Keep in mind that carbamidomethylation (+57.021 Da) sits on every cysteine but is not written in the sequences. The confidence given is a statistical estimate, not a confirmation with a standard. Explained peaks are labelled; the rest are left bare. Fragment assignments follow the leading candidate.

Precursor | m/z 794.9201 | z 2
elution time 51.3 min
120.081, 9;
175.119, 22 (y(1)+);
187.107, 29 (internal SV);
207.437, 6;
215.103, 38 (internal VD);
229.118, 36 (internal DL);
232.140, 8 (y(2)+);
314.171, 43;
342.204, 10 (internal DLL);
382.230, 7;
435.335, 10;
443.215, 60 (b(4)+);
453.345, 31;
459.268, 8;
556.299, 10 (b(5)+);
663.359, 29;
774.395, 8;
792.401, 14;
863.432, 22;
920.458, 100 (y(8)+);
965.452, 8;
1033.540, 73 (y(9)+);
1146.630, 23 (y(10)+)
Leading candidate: IVDDLLSSVQWTGR
Probability: 90%
Lower-ranked matches: nothing close
Chemical formula: C70H113N19O23; Calculated mass: 1587.8257 Da; Precursor error: -0.0 ppm; Explained intensity: 68%; Bonds covered: 5 of 13; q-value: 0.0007; From protein: Uncharacterized protein (AXX17_At4g31740, A0A178V055); Position in protein: 42-55; Stretches of unproven order: I1-D4, S7-T12

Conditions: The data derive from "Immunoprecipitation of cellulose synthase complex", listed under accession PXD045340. Material from Arabidopsis thaliana was analysed. The sample: material: seedlings; genotype: expressing LTi6b-GFP; treatment: control bait LTi6b-GFP; time: 10 days old; extract: GFP-Trap immunoprecipitation, on-bead trypsin digest. The proteins had been digested by trypsin. Mass spectrometer Q Exactive, fragmentation HCD.